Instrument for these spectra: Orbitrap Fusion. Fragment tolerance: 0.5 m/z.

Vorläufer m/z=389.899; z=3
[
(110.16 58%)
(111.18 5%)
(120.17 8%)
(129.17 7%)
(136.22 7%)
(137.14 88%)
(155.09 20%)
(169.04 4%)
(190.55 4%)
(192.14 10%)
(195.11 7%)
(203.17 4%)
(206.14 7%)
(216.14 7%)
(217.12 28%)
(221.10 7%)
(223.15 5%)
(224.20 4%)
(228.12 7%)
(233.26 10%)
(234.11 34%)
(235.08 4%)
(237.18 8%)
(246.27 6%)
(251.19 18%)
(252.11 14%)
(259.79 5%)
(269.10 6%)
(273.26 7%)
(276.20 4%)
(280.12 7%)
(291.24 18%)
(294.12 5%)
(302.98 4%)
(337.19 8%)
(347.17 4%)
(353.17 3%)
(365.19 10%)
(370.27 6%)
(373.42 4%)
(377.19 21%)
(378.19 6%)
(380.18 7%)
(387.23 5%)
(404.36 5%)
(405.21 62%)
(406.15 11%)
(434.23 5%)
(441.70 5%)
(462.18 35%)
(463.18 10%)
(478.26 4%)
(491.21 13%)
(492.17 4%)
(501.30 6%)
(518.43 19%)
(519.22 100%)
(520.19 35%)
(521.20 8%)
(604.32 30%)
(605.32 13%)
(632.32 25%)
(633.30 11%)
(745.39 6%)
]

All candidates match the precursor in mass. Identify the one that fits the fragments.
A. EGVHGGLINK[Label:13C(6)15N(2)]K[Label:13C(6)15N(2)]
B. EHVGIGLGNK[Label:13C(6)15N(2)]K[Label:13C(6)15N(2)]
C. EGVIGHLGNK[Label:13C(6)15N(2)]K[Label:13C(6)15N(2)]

Candidate A: EGVHGGLINK[Label:13C(6)15N(2)]K[Label:13C(6)15N(2)]. Matched fragment ions of the b and y series: 12 for A, 10 for B and 8 for C.

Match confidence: near certain, 99%
Fragment ions: 110.16 imm(H); 137.14 y1-H2O; 155.09 y1; 169.04 b2-H2O; 273.26 y2-H2O; 291.24 y2; 405.21 y3; 406.15 y3 M+1; 491.21 y9++; 518.43 y4; 632.32 b7-H2O; 633.30 b7-H2O M+1